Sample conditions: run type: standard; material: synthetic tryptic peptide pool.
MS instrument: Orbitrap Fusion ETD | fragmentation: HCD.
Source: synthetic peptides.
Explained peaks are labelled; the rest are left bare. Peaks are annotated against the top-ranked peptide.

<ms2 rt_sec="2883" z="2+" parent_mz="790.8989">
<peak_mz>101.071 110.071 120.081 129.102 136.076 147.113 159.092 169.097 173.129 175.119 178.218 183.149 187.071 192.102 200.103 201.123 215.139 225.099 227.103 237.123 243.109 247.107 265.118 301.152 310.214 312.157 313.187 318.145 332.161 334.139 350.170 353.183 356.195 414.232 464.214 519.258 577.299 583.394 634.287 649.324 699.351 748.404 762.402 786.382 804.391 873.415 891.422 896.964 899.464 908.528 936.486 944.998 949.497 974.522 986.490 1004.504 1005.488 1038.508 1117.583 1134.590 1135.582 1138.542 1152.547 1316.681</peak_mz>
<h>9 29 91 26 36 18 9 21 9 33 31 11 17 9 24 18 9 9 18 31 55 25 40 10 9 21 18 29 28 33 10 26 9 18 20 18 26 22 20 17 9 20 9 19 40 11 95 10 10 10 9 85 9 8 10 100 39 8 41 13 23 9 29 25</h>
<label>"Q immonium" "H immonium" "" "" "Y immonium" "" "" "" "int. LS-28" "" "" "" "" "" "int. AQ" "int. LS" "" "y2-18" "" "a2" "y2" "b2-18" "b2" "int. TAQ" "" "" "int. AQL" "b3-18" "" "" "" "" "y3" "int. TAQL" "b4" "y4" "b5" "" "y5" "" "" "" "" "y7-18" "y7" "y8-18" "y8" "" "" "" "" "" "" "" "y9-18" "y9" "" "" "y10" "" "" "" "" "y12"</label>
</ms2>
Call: YTAQLLSGLDYLHS (99%)
Modifications: none
Monoisotopic mass: 1579.7882 Da
Error: -3.1 ppm
Intensity explained: 51%
Cleavages seen: 9 of 13
Order not shown by the fragments: Y1-T2, A3-Q4, G8-L9, H13-S14